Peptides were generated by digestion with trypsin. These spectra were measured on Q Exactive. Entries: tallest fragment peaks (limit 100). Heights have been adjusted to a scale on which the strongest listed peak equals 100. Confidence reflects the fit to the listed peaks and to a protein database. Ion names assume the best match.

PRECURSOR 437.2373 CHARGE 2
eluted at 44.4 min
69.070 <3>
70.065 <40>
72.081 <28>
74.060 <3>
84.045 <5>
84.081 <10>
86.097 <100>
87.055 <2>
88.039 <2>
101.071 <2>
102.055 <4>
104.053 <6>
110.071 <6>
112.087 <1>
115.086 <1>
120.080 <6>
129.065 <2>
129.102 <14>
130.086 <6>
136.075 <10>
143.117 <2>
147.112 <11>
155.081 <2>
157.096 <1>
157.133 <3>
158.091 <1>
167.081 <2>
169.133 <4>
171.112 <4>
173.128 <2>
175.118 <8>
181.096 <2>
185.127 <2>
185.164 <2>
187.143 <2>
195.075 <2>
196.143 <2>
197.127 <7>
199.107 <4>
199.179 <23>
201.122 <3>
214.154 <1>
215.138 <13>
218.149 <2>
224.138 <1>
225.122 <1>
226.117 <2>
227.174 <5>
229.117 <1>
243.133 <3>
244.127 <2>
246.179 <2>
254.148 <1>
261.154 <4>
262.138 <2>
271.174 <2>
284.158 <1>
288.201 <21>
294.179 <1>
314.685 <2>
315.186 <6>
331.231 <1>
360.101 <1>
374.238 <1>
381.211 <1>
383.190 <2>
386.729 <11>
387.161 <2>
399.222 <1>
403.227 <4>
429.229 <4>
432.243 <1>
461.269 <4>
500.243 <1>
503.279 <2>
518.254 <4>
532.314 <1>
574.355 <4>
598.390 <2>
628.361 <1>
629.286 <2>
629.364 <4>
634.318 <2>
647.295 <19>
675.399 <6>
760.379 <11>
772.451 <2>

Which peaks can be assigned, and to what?
y1 at 175.118, y2 at 288.201, y3 at 403.227, y4 at 518.254, y5 at 647.295, y6 at 760.379, b2 at 227.174, y1-NH3 at 158.091, y2-NH3 at 271.174, y4-H2O at 500.243, y5-H2O at 629.286, a2 at 199.179, int EDD at 360.101, immonium E-H2O at 84.045, immonium L/I at 86.097, immonium D at 88.039, immonium E at 102.055, immonium R-NH3 at 112.087

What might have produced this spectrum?
ILEDDLR (95%)
Likely interfering peptide: VPTISINK [z=2] - y1 at 147.112, b2 at 197.127, y2 at 261.154, y3 at 374.238, y4 at 461.269, y5 at 574.355, y6 at 675.399, y7 at 772.451